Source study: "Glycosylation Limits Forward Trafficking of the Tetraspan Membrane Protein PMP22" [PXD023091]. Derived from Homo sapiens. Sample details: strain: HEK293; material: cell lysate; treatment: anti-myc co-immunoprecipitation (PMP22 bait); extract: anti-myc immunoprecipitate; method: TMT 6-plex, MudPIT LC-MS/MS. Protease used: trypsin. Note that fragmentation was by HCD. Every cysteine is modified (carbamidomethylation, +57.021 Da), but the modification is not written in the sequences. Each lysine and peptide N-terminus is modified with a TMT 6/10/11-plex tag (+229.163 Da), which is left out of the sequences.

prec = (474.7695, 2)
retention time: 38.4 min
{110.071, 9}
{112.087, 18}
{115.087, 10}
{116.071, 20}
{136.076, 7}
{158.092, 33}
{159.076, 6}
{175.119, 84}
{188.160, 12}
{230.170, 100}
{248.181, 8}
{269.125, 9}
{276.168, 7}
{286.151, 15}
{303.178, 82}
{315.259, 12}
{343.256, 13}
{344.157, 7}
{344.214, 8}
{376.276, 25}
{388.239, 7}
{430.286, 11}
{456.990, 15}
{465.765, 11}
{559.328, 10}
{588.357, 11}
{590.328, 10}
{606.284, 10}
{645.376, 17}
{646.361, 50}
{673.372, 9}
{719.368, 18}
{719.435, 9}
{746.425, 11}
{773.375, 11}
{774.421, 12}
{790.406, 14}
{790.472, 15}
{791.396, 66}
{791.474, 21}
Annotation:
175.12,y1
606.28,y6
343.26,b1
430.29,b2
774.42,b6
158.09,y1-NH3
315.26,a1
746.43,a6
465.77,p-H2O++
112.09,Imm-R-NH3
230.17,intact tag
Rank 1: LSTADGR (doubtful); SLEASGR (doubtful)
Precursor neutral mass: 947.524 Da